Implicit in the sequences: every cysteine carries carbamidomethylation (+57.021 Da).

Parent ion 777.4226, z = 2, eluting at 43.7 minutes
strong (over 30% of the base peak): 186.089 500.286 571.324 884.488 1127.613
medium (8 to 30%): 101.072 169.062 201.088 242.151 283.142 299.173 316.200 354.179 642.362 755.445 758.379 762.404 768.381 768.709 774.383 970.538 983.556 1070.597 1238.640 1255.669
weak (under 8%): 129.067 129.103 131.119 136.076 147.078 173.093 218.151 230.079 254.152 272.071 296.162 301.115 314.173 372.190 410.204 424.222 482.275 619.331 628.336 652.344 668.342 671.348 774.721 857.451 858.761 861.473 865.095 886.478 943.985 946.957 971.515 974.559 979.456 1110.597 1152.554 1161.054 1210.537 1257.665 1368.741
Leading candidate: GQIQGSVELAAPGQAK
Estimated confidence: 99%
Competing matches: none
Chemical formula: C66H112N20O23
Precursor error: +6.3 ppm
Matched intensity: 71%
Cleavages seen: 11 of 15
Protein: Gasdermin-D (GSDMD, P57764)
Protein positions: 88-103
Observed mass: 1552.831 Da
Annotated peaks:
ion	m/z
y5	500.29
b2	186.09
y12	1127.61
y9	884.49
y6	571.32
y7	642.36
b3	299.17
int. QI	242.15
y8	755.45
b2-NH3	169.06
y13	1255.67
y10	983.56
y11	1070.60
int. APGQ	354.18
y13-NH3	1238.64
imm Q	101.07
int. PGQ	283.14
y1-H2O	129.10
y2	218.15
y13^2	628.34
int. QGSV	372.19
b7-H2O	652.34
y13-H2O^2	619.33
int. ELA-H2O	296.16
int. ELA	314.17
b4-NH3	410.20

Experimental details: Taxon: Homo sapiens. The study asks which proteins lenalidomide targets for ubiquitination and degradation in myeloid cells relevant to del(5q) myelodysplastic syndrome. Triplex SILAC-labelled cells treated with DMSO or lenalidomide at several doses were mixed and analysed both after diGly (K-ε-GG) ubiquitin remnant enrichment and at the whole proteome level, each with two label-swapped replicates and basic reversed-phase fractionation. Sample details: extract: whole proteome; method: triplex SILAC (light/medium/heavy), basic reversed-phase fractionation, Q Exactive; silac mix: light DMSO, medium lenalidomide 1 uM, heavy lenalidomide 10 uM; fraction: 20. Note that fragmentation was by HCD.